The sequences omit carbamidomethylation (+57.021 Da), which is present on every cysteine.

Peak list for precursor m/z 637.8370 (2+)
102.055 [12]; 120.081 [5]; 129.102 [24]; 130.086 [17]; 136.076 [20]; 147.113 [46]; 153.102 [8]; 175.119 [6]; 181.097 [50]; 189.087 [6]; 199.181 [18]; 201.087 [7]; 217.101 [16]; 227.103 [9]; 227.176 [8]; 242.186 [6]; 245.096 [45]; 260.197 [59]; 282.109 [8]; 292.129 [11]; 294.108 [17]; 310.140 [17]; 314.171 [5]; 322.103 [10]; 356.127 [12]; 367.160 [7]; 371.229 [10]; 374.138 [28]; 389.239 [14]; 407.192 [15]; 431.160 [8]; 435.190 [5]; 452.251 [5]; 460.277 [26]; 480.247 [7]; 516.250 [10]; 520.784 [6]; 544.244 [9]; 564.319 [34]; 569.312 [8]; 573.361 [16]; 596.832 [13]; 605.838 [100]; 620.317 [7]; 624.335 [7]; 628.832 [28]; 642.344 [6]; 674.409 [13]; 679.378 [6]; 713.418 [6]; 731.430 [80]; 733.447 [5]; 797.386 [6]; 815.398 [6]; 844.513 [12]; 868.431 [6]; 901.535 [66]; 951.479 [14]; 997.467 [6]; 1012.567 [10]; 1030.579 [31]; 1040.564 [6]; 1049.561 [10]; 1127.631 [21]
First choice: M[Oxidation]PEGLGTIAELK
Estimated confidence: 0.99
Modified residues: oxidation on M1 | Chemical formula: C55H95N13O19S | Species: Synechocystis sp. | Precursor neutral mass: 1273.659 Da | Order taken from the database: none
Fragment annotation:
imm E: 102.055
y1-H2O: 129.102
y1-NH3: 130.086
y1: 147.113
b2-CH4SO: 181.097
int AE: 201.087
a2: 217.101
int PE: 227.103
y2-H2O: 242.186
b2: 245.096
y2: 260.197
b3-CH4SO: 310.140
int IAE: 314.171
b3-H2O: 356.127
b4-CH4SO: 367.160
y3-H2O: 371.229
b3: 374.138
y3: 389.239
b4: 431.160
y4: 460.277
b5-CH4SO: 480.247
a5: 516.250
b5: 544.244
y11++: 564.319
y5: 573.361
precursor-CH4SO++: 605.838
precursor-H2O++: 628.832
y6: 674.409
y7-H2O: 713.418
y7: 731.430
b8-H2O: 797.386
b8: 815.398
y8: 844.513
b9-H2O: 868.431
y9: 901.535
b10-CH4SO: 951.479
b10-H2O: 997.467
y10-H2O: 1012.567
y10: 1030.579
y11: 1127.631

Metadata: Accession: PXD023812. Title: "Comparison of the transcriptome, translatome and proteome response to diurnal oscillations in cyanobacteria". Sampled organism(s): Synechocystis sp. PCC 6803 substr. GT-I. Experimental condition: strain: PCC 6803 substrain GT-I; material: cells; medium: BG-11; setting: turbidostat photobioreactor, artificial day-night light regime, 7% CO2. Protease for the digest: trypsin. Acquisition: HCD on Q Exactive HF.